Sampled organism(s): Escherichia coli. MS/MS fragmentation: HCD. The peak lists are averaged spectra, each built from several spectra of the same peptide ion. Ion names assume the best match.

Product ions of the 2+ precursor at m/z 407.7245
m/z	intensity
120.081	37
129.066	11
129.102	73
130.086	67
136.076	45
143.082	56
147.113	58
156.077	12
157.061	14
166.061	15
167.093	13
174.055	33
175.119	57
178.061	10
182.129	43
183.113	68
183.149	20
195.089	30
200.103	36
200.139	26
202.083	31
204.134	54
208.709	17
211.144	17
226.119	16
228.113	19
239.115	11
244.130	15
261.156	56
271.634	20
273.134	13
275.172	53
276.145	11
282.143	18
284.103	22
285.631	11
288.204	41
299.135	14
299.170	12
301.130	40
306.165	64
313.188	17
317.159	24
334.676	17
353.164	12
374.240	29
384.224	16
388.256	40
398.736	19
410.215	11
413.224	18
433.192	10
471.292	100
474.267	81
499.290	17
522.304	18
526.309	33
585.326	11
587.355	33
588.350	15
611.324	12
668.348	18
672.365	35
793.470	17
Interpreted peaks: y1 (147.113) | y2 (261.156) | y3 (374.240) | y4 (471.292) | y6 (672.365) | b2 (143.082) | y1-18 (129.102) | y1-17 (130.086) | y2-17 (244.130) | internal SNP (299.135)
Likeliest peptide: AASNPLNK 99%
Mods: none
Formula: C34H59N11O12
Theoretical neutral mass: 813.4345 Da
Backbone bonds with an ion: 5 of 7
Species: Escherichia coli
Residues the ladder does not order: S3-N4